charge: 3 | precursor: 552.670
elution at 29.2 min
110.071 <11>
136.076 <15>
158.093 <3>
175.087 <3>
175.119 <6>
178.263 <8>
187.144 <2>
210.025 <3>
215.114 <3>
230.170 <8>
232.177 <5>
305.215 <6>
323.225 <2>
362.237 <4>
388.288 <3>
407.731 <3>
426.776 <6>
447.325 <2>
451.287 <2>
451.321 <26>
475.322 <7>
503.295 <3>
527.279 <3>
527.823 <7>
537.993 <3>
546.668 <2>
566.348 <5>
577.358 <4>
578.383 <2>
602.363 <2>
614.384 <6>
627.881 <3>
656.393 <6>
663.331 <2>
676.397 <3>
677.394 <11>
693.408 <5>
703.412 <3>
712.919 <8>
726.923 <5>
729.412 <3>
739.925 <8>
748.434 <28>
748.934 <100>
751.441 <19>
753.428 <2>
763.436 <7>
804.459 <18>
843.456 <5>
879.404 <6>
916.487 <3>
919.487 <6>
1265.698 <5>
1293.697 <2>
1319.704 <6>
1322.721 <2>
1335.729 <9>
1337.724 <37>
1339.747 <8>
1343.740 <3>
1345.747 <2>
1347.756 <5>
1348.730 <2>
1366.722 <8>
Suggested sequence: (+304.21)-K(+304.21)DTTVTGLGR (confidence 90%)
Molecular formula: C59[13C]14H128N16[15N]4O22; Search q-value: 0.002; Taxon: Mus musculus; Cleavage: one end was not made by the enzyme
Peak annotations:
mz,ion
158.093,y1-NH3
175.119,y1
215.114,y2-NH3
305.215,intact tag
426.776,b2++
503.295,y5
527.823,b4++
546.668,parent-H2O+++
577.358,b5++
602.363,y6
627.881,b6++
656.393,b7++
703.412,y7
804.459,y8
919.487,y9

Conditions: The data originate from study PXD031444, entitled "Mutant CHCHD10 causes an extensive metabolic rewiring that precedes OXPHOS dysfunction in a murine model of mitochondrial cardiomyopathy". The sample derives from Mus musculus. Sample details: material: heart. Protease used: trypsin. The fragmentation method was HCD, and the measurements were made on Orbitrap Fusion Lumos.